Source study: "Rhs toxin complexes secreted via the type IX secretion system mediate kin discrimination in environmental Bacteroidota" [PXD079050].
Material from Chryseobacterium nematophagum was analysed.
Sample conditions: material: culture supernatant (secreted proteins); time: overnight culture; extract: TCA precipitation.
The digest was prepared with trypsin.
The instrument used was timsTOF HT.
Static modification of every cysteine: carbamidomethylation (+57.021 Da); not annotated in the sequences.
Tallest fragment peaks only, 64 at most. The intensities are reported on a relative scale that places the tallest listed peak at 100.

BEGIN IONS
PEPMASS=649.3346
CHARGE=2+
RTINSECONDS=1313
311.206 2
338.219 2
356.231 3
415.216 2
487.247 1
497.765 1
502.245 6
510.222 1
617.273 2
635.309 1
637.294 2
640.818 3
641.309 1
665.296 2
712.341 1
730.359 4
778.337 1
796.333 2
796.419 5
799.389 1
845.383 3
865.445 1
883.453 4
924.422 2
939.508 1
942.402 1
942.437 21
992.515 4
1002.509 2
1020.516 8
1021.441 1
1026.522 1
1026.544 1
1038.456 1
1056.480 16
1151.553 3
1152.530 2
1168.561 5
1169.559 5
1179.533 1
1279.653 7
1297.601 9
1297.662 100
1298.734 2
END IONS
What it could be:
1. KLNPDLDSHMK - 0.99
Residues the ladder does not order: none
Matched peaks:
1297.662  precursor+
942.437  y8+
1056.480  y9+
1020.516  b9+
502.245  y4+
796.419  b7+
1169.559  y10+
730.359  y6+
883.453  b8+
992.515  a9+
356.231  b3+
640.818  precursor-NH3++
845.383  y7+
1151.553  b10+
338.219  b3-H2O+
617.273  y5+
1002.509  b9-H2O+
924.422  y8-H2O+
415.216  y3+
1152.530  y10-NH3+
712.341  y6-H2O+
865.445  b8-H2O+